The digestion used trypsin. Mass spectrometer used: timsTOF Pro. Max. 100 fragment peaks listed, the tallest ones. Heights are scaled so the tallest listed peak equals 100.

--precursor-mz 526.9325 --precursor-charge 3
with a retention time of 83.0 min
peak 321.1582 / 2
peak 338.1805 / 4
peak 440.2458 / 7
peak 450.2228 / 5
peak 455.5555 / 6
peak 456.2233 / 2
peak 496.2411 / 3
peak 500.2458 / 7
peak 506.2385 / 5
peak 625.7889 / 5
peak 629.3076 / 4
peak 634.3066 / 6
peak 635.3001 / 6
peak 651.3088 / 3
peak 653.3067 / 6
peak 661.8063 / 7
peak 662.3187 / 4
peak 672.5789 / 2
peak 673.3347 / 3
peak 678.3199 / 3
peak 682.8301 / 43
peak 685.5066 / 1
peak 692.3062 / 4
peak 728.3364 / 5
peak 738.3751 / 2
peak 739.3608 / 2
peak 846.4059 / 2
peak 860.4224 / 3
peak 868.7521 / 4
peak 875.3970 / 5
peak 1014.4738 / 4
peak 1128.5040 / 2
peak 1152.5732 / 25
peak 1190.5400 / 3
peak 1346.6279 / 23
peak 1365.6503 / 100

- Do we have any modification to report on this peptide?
  None to report.

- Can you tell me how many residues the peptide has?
  A total of 12 residues.

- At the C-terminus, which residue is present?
  Arginine, R.

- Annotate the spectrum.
  321.1582,y2-17
338.1805,y2
455.5555,y10^3
625.7889,y9-17^2
634.3066,y9^2
673.3347,y5
682.8301,y10^2
739.3608,y11^2
1152.5732,y8
1346.6279,y10-18

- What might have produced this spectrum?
  TIPDRHWATYYR
Estimated probability: 99%
Other possibilities: n/a